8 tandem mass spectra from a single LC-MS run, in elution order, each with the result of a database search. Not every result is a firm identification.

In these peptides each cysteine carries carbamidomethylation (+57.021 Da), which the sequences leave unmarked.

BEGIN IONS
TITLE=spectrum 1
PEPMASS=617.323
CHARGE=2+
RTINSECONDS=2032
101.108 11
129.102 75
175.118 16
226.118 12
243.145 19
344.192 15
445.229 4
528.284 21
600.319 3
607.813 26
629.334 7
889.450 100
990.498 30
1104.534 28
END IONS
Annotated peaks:
889.45 y7
990.50 y8
1104.53 y9
607.81 prec-H2O++
528.28 y4
243.15 b2
175.12 y1
344.19 b3
226.12 b2-NH3
101.11 a1
629.33 y5
445.23 y7++
Top hit: KNTPYTPQQR via the M+1 peak
Confidence in the match: near certain, 99%
PTMs: none | Explained intensity: 79%

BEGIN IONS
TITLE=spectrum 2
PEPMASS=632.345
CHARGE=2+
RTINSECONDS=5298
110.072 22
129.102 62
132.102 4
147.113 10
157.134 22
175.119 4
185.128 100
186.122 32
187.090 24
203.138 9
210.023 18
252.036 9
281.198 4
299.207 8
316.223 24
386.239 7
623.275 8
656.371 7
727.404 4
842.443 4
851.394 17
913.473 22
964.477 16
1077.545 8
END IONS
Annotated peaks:
129.10 y1-H2O
186.12 b2
851.39 y8
964.48 y9
147.11 y1
299.21 b3
1077.55 y10
623.28 y6
281.20 b3-H2O
Top hit: GKLLDISATGCK via the M+1 peak
Confidence in the match: very likely, 90%
PTMs: only the fixed ones | Explained intensity: 37%

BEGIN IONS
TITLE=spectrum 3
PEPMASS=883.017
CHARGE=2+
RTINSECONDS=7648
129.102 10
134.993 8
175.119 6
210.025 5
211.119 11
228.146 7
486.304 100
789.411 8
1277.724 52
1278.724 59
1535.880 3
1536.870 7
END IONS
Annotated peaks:
486.30 y4
1278.72 b13 iso1
1277.72 b13
211.12 b2-NH3
228.15 b2
175.12 y1
1535.88 y15
Top hit: ARPLVVIAPSSADPTLR via the M+2 peak
Confidence in the match: toss-up, 60%

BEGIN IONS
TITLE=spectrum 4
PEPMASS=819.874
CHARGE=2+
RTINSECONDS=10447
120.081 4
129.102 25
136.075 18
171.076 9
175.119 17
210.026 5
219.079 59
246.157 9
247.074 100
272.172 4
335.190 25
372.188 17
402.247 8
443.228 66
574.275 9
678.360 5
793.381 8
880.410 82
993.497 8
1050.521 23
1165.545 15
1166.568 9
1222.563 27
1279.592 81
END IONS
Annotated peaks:
247.07 b2
880.41 y8
1279.59 y13
219.08 a2
1222.56 y12
1050.52 y10
175.12 y1
1165.55 y11
574.28 y11-H2O++
246.16 y2
993.50 y9
793.38 y7
402.25 y4
678.36 y6
120.08 immonium F
Top hit: DMLGGN[+0.9840]GISDEFGVAR
Confidence in the match: near certain, 99%
PTMs: deamidation on N6 | Explained intensity: 72%

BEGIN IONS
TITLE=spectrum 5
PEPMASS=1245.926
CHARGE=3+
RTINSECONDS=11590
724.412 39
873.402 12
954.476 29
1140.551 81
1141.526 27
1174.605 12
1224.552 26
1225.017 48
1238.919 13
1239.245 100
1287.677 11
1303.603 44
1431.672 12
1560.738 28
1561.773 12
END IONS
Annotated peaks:
1140.55 y9
1303.60 y10
724.41 y6
954.48 y8
1560.74 y12
1224.55 y21++
873.40 y14++
1174.61 b10
1431.67 y11
1287.68 b11
Top hit: LAIKEDVNQYIASDLSNDGQEQYWDDEGHLLR via the M+1 peak
Confidence in the match: likely, 80%
Alternative assignments: LAIKEDVN[+0.9840]QYIASDLSNDGQEQYWDDEGHLLR [long shot, 5%]

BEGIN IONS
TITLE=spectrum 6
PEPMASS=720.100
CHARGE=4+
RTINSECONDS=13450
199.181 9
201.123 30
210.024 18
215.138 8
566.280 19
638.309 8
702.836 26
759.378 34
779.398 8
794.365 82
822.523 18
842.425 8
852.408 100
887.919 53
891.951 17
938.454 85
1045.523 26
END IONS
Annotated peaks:
852.41 y15++
938.45 y17++
887.92 y16++
759.38 y13++
201.12 y2-NH3
1045.52 y19++
702.84 y12++
638.31 y11++
215.14 internal-TL
Top hit: ADESWVVTLTAGEIEAEHYQQMGLAK via the M+1 peak
Confidence in the match: very likely, 90%
PTMs: none | Explained intensity: 67%

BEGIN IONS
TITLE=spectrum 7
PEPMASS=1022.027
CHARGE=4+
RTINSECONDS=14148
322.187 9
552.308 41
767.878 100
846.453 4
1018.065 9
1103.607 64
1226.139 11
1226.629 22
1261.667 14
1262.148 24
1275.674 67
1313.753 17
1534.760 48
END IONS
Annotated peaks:
767.88 y13++
1275.67 b24++
1534.76 y13
1226.14 b23++
1018.07 b19++
322.19 y2
846.45 b16++
Top hit: RSVGLLGNVEGEVRPQPFVEDTAVPPEQLADYIADFR via the M+1 peak
Confidence in the match: toss-up, 60%

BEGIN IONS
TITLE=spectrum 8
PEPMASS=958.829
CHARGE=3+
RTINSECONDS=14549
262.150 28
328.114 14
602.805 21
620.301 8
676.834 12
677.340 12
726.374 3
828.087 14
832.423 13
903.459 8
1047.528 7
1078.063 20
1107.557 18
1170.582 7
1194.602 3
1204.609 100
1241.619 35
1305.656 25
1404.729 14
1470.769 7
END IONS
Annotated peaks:
1204.61 y11
262.15 y2
1305.66 y12
602.81 y11++
1078.06 y21++
1107.56 y10
1404.73 y13
832.42 y7
677.34 b13-NH3++
676.83 b13-H2O++
620.30 b12-H2O++
903.46 y8
726.37 b14-H2O++
Top hit: QWLSGFHGSVGTLVVTPGFAGLWVDSR via the M+1 peak
Confidence in the match: very likely, 90%
PTMs: none | Explained intensity: 76%

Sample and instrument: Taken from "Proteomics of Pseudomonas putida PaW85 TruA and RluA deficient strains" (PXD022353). This sample is of Pseudomonas putida KT2440 origin. The digestion used trypsin. Acquired on LTQ Orbitrap XL.